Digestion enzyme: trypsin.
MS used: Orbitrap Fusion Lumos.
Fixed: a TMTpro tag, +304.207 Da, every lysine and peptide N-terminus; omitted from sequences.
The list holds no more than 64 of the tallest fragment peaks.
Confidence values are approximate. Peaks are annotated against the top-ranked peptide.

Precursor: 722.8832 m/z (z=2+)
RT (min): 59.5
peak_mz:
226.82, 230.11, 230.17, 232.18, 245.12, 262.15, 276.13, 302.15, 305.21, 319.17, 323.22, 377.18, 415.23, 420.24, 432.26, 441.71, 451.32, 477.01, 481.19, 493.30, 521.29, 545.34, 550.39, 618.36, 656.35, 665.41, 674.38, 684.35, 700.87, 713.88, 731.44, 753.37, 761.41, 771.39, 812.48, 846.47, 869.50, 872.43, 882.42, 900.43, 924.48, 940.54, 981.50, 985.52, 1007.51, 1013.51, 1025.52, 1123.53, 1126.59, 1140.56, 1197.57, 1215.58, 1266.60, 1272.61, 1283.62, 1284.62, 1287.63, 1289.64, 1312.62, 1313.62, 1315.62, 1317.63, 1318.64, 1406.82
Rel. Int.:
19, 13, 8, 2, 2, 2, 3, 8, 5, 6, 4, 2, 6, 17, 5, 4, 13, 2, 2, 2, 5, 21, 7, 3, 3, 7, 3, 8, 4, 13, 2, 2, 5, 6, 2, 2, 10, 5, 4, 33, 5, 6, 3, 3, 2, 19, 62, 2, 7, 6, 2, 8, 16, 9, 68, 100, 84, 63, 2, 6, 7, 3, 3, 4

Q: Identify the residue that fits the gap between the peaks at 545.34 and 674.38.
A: Observed difference: 129.04. Matching residue: glutamate (E). Residue mass: 129.04.

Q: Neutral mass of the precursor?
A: 1443.752 Da = 2 × (m/z − 1.00728).

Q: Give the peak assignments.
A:
262.15  y2 +SR
319.17  y3 +G
432.26  y4 +L
545.34  y5 +I
674.38  y6 +E
761.41  y7 +S
924.48  y8 +Y
1025.52  y9 +T
420.24  b1 +D
521.29  b2 +T
684.35  b3 +Y
771.39  b4 +S
900.43  b5 +E
1013.51  b6 +I
1126.59  b7 +L
245.12  y2-NH3
302.15  y3-NH3
415.23  y4-NH3
1007.51  y9-H2O
753.37  b4-H2O
882.42  b5-H2O
493.30  a2
656.35  a3
872.43  a5
985.52  a6
713.88  p-H2O^2
481.19  internal TYSE
305.21  cleaved tag

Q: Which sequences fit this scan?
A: DTYSEILGSR [near certain, 99%]

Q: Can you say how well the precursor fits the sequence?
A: Against the calculated m/z of 722.8838, the error is -0.8 ppm.